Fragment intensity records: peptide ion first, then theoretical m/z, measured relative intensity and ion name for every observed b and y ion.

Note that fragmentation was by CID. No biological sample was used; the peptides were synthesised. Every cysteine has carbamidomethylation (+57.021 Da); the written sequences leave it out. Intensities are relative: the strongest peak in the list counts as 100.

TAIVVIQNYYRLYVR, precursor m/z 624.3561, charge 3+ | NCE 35
173.092(1) [b2+]
175.119(1) [y1+]
219.129(1) [y3++]
274.187(1) [y2+]
286.176(12) [b3+]
353.722(2) [y5++]
385.245(9) [b4+]
435.253(5) [y6++]
437.251(3) [y3+]
484.313(8) [b5+]
516.785(3) [y7++]
550.335(2) [y4+]
573.806(6) [y8++]
597.397(7) [b6+]
637.836(11) [y9++]
661.367(5) [b11++]
694.378(45) [y10++]
717.909(1) [b12++]
725.456(2) [b7+]
743.912(91) [y11++]
793.446(100) [y12++]
799.440(2) [b13++]
839.499(1) [b8+]
848.975(1) [b14++]
849.988(75) [y13++]
869.499(1) [y6+]
885.507(2) [y14++]
1002.562(1) [b9+]
1032.562(1) [y7+]
1165.625(1) [b10+]
1434.810(1) [b12+]

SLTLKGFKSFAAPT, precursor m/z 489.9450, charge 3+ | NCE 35
201.123(12) [b2+]
217.118(23) [y2+]
272.179(1) [b5++]
288.155(4) [y3+]
302.171(4) [b3+]
359.193(1) [y4+]
361.198(1) [y7++]
374.224(1) [b7++]
415.255(3) [b4+]
438.271(2) [b8++]
463.243(2) [y9++]
481.787(2) [b9++]
506.261(2) [y5+]
543.350(2) [b5+]
555.321(1) [b10++]
583.832(1) [y11++]
590.840(4) [b11++]
593.293(1) [y6+]
600.372(1) [b6+]
626.358(100) [b12++]
634.356(12) [y12++]
674.885(4) [b13++]
721.388(1) [y7+]
747.440(8) [b7+]
868.456(1) [y8+]
875.535(3) [b8+]
925.478(1) [y9+]
962.567(1) [b9+]
1053.573(1) [y10+]
1109.635(1) [b10+]
1166.657(1) [y11+]

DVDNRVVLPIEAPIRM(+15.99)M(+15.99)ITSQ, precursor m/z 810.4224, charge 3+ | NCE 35
234.108(2) [y2+]
330.130(1) [b3+]
335.156(6) [y3+]
350.175(1) [b6++]
399.709(1) [b7++]
444.173(1) [b4+]
448.240(2) [y4+]
449.710(1) [y7++]
456.251(1) [b8++]
504.777(3) [b9++]
554.778(13) [y9++]
561.319(2) [b10++]
590.297(7) [y10++]
595.276(2) [y5+]
600.274(1) [b5+]
625.841(8) [b11++]
661.359(17) [b12++]
699.342(7) [b6+]
709.886(5) [b13++]
711.360(2) [y12++]
742.311(3) [y6+]
759.886(19) [y13++]
766.428(10) [b14++]
798.410(14) [b7+]
816.428(1) [y14++]
844.478(8) [b15++]
865.963(1) [y15++]
898.412(7) [y7+]
911.495(17) [b8+]
915.497(1) [y16++]
917.996(4) [b16++]
991.514(15) [b17++]
993.547(2) [y17++]
1008.547(1) [b9+]
1011.496(1) [y8+]
1048.056(94) [b18++]
1050.569(3) [y18++]
1098.579(100) [b19++]
1108.082(1) [y19++]
1108.549(19) [y9+]
1121.631(2) [b10+]
1142.095(71) [b20++]
1157.616(1) [y20++]
1179.586(3) [y10+]
1250.674(5) [b11+]
1308.629(1) [y11+]
1321.711(5) [b12+]
1418.764(1) [b13+]
1421.713(1) [y12+]
1518.766(1) [y13+]
1531.848(1) [b14+]
1687.949(1) [b15+]
1834.984(1) [b16+]

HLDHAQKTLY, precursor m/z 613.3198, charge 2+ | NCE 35
182.081(6) [y1+]
251.150(11) [b2+]
287.640(1) [b5++]
295.165(3) [y2+]
351.670(2) [b6++]
362.205(1) [y6++]
366.177(11) [b3+]
396.213(6) [y3+]
415.717(13) [b7++]
430.735(2) [y7++]
466.241(18) [b8++]
488.248(2) [y8++]
503.236(5) [b4+]
522.783(100) [b9++]
524.308(13) [y4+]
544.790(5) [y9++]
574.273(13) [b5+]
652.366(3) [y5+]
702.332(13) [b6+]
723.404(4) [y6+]
830.427(14) [b7+]
860.462(10) [y7+]
931.474(3) [b8+]
975.489(11) [y8+]
1044.558(6) [b9+]
1088.573(3) [y9+]

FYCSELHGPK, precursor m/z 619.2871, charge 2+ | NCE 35
244.166(3) [y2+]
276.169(1) [y5++]
301.187(16) [y3+]
311.139(14) [b2+]
340.690(1) [y6++]
384.206(1) [y7++]
438.246(10) [y4+]
464.221(56) [y8++]
469.197(1) [b7++]
471.170(18) [b3+]
497.708(1) [b8++]
545.753(34) [y9++]
546.234(34) [b9++]
551.330(13) [y5+]
558.202(1) [b4+]
680.373(11) [y6+]
687.244(2) [b5+]
767.405(57) [y7+]
800.328(3) [b6+]
927.435(100) [y8+]
937.387(21) [b7+]
994.409(5) [b8+]
1090.499(3) [y9+]
1091.462(4) [b9+]

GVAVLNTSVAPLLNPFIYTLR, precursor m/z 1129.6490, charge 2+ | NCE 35
327.203(2) [b4+]
389.251(4) [y3+]
440.287(11) [b5+]
552.314(21) [y4+]
554.330(11) [b6+]
625.369(2) [y10++]
655.377(1) [b7+]
665.398(7) [y5+]
742.409(1) [b8+]
802.464(7) [y14++]
812.466(5) [y6+]
841.478(7) [b9+]
909.519(40) [y7+]
912.515(9) [b10+]
966.551(7) [y17++]
1009.568(7) [b11+]
1016.086(8) [y18++]
1023.562(48) [y8+]
1136.646(5) [y9+]
1235.736(6) [b13+]
1249.730(1) [y10+]
1346.783(100) [y11+]
1349.779(13) [b14+]
1417.820(85) [y12+]
1516.889(14) [y13+]
1593.900(1) [b16+]
1603.921(12) [y14+]
1704.968(3) [y15+]
1706.984(1) [b17+]
1819.011(2) [y16+]
1870.047(1) [b18+]

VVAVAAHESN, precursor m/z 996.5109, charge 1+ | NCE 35
369.250(2) [b4+]
440.287(2) [b5+]
486.194(24) [y4+]
557.231(14) [y5+]
628.269(20) [y6+]
648.383(34) [b7+]
727.337(14) [y7+]
777.425(100) [b8+]
798.374(17) [y8+]
864.457(62) [b9+]